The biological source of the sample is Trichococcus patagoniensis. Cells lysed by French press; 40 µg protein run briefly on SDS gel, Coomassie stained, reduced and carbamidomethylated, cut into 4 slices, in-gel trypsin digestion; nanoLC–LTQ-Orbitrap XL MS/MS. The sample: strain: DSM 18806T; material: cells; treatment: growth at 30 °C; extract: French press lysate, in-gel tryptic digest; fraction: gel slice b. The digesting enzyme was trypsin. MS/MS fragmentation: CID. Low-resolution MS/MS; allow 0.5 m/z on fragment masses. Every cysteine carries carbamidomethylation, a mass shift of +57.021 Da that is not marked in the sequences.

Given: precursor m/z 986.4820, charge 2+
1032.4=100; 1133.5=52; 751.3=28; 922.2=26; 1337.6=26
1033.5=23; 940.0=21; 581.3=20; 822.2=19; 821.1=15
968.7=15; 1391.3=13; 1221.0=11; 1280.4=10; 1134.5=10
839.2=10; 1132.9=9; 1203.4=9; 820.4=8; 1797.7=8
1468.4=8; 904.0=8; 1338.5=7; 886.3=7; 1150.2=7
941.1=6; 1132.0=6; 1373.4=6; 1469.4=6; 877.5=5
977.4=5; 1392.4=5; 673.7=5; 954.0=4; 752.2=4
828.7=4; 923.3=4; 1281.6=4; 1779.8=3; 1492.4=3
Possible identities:
1. SIDTSMGFTPLAGITM(+15.99)GTR	0.99
Elemental formula: C83H138N22O29S2 | Monoisotopic mass: 1970.9441 Da | Cleavages seen: 12 of 18 | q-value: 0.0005 | Taxon: Trichococcus patagoniensis | Measured neutral mass: 1970.949 Da
Explained peaks: y5 581.3; y7 751.3; y7+i 752.2; b8-18 821.1; y8 822.2; y16(2+) 828.7; b8 839.2; y17(2+) 886.3; b9-18 922.2; b9-18+i 923.3; b9 940.0; b9+i 941.1; parent-18(2+) 977.4; y10 1032.4; y10+i 1033.5; y11 1133.5; y11+i 1134.5; b11 1150.2; b12-18 1203.4; y12 1280.4; y12+i 1281.6; y13 1337.6; y13+i 1338.5; b14-18 1373.4; b14 1391.3; b14+i 1392.4; y14 1468.4; y14+i 1469.4; b15 1492.4; b18-18 1779.8; b18 1797.7